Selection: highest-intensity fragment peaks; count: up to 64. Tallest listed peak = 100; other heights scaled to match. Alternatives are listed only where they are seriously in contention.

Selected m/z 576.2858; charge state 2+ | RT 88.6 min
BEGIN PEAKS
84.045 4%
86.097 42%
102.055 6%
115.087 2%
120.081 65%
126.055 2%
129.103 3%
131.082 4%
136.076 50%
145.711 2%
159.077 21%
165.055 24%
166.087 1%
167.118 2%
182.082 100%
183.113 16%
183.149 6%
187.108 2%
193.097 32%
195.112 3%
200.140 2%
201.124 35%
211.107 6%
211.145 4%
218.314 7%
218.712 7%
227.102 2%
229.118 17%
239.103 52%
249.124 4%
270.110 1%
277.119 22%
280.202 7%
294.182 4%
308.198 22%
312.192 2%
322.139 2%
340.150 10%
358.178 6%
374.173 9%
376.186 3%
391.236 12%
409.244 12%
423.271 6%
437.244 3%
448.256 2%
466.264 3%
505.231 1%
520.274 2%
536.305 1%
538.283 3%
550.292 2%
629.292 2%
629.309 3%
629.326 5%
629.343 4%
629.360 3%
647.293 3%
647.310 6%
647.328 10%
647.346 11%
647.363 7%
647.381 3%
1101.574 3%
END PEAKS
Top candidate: EVFEPPLTGY
Assignment confidence: 0.99
Mods: none; Calculated monoisotopic mass: 1150.5546 Da; Precursor mass error: +2.1 ppm; Intensity explained: 75%; Backbone bonds with an ion: 7 of 9; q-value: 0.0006; Protein's organism: Homo sapiens; Precursor neutral mass: 1150.557 Da; Order taken from the database: E1-V2, P6-L7
Explained peaks:
ion	m/z
y1+	182.082
immonium F	120.081
y2+	239.103
immonium Y	136.076
immonium L/I	86.097
a2+	201.124
int. PPL	308.198
int. FE	277.119
int. TG	159.077
b2+	229.118
int. PPLT	409.244
y6+	647.346
y3+	340.150
int. FEP	374.173
a1+	102.055
b3-H2O+	358.178
int. PL-CO	183.149
b2-H2O+	211.107
y6-H2O+	629.326
int. PLT-H2O	294.182
int. TG-CO	131.082
int. FE-CO	249.124
immonium E-H2O	84.045
int. PL	211.145
int. PPLTG	466.264
int. EPPL	437.244
int. PP	195.112
b3+	376.186
int. PLT	312.192
y5+	550.292
int. EP	227.102
int. PP-CO	167.118
y3-H2O+	322.139
b4+	505.231

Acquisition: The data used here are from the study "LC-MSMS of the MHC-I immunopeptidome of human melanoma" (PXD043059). Species: Homo sapiens. Recorded for this sample: extract: MHC class I immunoprecipitated peptides. There was no protease digestion in this experiment. Spectrometer: orbitrap.